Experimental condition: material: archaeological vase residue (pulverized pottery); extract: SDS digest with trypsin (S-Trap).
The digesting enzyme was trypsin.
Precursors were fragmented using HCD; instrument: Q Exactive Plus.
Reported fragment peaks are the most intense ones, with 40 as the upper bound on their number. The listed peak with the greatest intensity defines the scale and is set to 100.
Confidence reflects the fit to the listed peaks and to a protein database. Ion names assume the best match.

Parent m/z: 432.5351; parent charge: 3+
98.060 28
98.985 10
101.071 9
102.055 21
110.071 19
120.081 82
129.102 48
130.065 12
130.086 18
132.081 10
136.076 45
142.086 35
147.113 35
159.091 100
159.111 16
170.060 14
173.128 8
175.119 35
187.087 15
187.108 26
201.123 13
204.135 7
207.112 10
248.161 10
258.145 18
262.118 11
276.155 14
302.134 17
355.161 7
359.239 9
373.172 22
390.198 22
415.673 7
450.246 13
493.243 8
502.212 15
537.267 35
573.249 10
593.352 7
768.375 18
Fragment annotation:
147.113: y1 +K
276.155: y2 +E
390.198: y3 +N
537.267: y4 +F
302.134: b2 +K(+58.01)D
373.172: b3 +A
187.087: b3^2
502.212: b4 +E
573.249: b5 +A
129.102: y1-H2O
130.086: y1-NH3
258.145: y2-H2O
355.161: b3-H2O
159.111: a1
262.118: int. FN
102.055: immonium E
120.081: immonium F
159.091: immonium W
Top hit: K(+58.01)DAEAWFNEK - favoured
Measured neutral mass: 1294.583 Da